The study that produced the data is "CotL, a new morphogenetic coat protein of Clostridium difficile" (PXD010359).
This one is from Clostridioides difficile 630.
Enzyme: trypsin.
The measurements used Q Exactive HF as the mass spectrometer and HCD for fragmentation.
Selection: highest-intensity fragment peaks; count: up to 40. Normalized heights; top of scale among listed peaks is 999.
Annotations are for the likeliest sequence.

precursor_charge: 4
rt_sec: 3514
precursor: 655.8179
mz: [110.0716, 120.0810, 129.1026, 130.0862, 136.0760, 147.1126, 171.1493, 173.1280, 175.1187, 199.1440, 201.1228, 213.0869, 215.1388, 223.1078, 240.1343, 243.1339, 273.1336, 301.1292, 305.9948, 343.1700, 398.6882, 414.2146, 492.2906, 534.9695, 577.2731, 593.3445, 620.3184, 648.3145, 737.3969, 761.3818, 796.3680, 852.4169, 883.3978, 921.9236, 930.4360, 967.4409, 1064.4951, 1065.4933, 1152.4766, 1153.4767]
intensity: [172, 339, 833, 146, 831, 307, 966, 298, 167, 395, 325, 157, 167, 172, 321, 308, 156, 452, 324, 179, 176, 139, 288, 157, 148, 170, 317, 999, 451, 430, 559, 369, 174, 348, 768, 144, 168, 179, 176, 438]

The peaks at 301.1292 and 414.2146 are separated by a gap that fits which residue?
They sit 113.0854 apart, and that matches leucine or isoleucine (L/I) (residue mass 113.0841).

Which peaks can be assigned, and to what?
  175.1187 y1
  492.2906 y4
  593.3445 y5
  737.3969 y7
  852.4169 y8
  967.4409 y9
  1064.4951 y10
  796.3680 y14 2+
  930.4360 y17 2+
  301.1292 b2
  414.2146 b3
  577.2731 b4
  648.3145 b5
  921.9236 y17-NH3 2+
  273.1336 a2
  620.3184 a5
  213.0869 internal PD
  110.0716 H immonium
  120.0810 F immonium
  136.0760 Y immonium
  1065.4933 y10 13C

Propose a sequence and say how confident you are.
HYIYAIPGNRNEQPDN[+0.9840]GSTGFLR (confidence 99%)

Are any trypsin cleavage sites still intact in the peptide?
After R10; 1 in total.

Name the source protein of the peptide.
Transmembrane protein (CD630_35220, Q181C2), residues 374 to 396.

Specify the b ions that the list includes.
b2, b3, b4 and b5.

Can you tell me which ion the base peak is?
m/z 648.3145 is labelled b5, which refers to the first 5 residues (HYIYA), charge 1+.